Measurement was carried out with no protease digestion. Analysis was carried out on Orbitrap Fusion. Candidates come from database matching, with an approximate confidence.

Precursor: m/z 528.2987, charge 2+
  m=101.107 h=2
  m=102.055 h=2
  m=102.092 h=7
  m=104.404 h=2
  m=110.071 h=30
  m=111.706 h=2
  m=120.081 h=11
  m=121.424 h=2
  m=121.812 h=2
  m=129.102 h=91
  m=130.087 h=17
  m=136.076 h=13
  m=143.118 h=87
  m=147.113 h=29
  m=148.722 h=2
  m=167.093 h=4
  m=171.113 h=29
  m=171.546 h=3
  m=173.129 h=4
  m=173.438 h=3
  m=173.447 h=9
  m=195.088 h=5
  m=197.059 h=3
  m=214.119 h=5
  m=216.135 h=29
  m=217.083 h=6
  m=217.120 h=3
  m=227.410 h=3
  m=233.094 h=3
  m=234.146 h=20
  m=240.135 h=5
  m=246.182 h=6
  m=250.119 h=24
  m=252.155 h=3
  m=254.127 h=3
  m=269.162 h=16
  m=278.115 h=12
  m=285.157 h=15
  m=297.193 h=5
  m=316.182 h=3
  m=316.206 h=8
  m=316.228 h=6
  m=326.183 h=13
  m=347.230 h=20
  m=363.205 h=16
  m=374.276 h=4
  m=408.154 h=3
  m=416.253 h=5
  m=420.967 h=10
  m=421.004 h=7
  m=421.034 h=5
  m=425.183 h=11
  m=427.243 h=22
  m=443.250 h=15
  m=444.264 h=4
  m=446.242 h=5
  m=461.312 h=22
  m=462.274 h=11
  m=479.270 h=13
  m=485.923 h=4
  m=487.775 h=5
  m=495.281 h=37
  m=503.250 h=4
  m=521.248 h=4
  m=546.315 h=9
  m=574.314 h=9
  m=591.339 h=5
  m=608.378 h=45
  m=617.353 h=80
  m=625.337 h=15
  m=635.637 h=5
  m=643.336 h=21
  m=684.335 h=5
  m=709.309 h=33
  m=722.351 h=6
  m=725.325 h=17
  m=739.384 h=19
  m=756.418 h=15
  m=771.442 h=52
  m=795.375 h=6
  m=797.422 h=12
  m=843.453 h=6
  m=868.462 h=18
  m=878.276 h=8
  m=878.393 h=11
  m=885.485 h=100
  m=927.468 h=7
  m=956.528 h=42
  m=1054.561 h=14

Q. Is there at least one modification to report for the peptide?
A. No modifications to list.

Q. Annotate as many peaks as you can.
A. immonium K at 101.107, immonium F at 120.081, y1-H2O at 129.102, y1-NH3 at 130.087, immonium Y at 136.076, a2 at 143.118, y1 at 147.113, b2 at 171.113, y2 at 246.182, b3 at 285.157, int(FSK) at 363.205, y3 at 374.276, int(NYF) at 425.183, y7++ at 443.250, b8-H2O++ at 446.242, y4 at 461.312, int(FSKV) at 462.274, y5 at 608.378, y6 at 771.442, y7-NH3 at 868.462, y7 at 885.485

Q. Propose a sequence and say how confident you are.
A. AVNYFSKVK
Probability correct: 0.99
Runners-up: nothing close

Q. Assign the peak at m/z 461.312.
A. m/z 461.312, ion y4, the last 4 residues (SKVK), charge 1+.